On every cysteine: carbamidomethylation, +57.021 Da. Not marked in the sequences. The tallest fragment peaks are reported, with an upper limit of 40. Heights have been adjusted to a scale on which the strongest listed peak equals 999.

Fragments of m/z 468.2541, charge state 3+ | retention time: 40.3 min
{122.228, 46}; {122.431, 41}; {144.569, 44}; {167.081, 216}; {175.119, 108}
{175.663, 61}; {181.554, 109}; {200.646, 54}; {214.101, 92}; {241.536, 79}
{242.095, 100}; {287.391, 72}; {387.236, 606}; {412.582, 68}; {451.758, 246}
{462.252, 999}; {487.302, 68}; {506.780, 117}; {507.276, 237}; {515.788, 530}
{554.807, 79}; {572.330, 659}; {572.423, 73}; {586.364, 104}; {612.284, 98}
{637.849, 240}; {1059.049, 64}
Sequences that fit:
- QMLQEIRESLR	99%
PTMs: none
Monoisotopic mass: 1401.7398 Da
Precursor mass error: +0.5 ppm
Intensity explained: 76%
Residues the ladder does not order: I6-L10
Peaks accounted for:
{122.228, 46} ?; {122.431, 41} ?; {144.569, 44} ?; {167.081, 216} ?; {175.119, 108} y1
{175.663, 61} ?; {181.554, 109} ?; {200.646, 54} ?; {214.101, 92} ?; {241.536, 79} ?
{242.095, 100} b2-H2O; {287.391, 72} ?; {387.236, 606} y6^2; {412.582, 68} ?; {451.758, 246} y7^2
{462.252, 999} p-H2O^3; {487.302, 68} ?; {506.780, 117} y8-H2O^2; {507.276, 237} y8-NH3^2; {515.788, 530} y8^2
{554.807, 79} ?; {572.330, 659} y9^2; {572.423, 73} ?; {586.364, 104} ?; {612.284, 98} b5-H2O
{637.849, 240} y10^2; {1059.049, 64} ?

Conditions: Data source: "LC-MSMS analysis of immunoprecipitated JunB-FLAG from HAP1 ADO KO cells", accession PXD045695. The sample was taken from Homo sapiens. The sample: strain: HAP1; material: cells; genotype: ADO knockout, transfected with JUNB-FLAG plasmid; health: chronic myelogenous leukemia derived cell line; treatment: non-targeting control siRNA; dose: 25 nM siRNA; medium: IMDM; extract: JUNB-FLAG immunoprecipitation (Flag-Trap), Arg-C digest. Measured on Orbitrap Eclipse (HCD).